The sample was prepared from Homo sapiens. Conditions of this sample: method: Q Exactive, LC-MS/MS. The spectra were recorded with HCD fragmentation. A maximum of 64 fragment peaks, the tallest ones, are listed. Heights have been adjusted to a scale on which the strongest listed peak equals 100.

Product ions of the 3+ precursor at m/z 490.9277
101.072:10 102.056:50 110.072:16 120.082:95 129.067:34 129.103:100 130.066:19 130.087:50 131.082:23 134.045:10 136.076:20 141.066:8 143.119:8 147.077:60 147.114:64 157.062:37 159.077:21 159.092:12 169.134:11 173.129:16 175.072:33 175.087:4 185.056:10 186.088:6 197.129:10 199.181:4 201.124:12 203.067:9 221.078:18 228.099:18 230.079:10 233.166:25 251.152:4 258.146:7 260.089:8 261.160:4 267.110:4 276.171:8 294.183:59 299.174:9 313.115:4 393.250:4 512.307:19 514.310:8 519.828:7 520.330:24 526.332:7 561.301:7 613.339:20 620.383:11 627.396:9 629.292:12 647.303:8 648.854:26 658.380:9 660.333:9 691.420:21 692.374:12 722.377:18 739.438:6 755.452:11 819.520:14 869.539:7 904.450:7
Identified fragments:
  147.114 y1 +K
  294.183 y2 +F
  393.250 y3 +V
  197.129 y3²⁺
  620.383 y5 +NL
  691.420 y6 +A
  819.520 y7 +K
  512.307 y9²⁺ +GF
  613.339 y11²⁺ +SD
  648.854 y12²⁺ +A
  692.374 y13²⁺ +S
  175.072 b2 +SS
  129.103 y1-H2O
  130.087 y1-NH3
  276.171 y2-H2O
  561.301 y10-NH3²⁺
  157.062 b2-H2O
  228.099 b3-H2O
  147.077 a2
  131.082 int. SA-CO
  141.066 int. SA-H2O
  159.077 int. SA
  185.056 int. SD-H2O
  186.088 int. AN
  203.067 int. SD
  260.089 int. SDG
  299.174 int. ANL
  120.082 immonium F
Match: SSASDGFKANLVFK (confidence 0.99)
PTMs: none; Chemical formula: C66H103N17O21; Theoretical neutral mass: 1469.7514 Da; Backbone bonds with an ion: 10 of 13; Taxon: Homo sapiens; Neutral mass: 1469.761 Da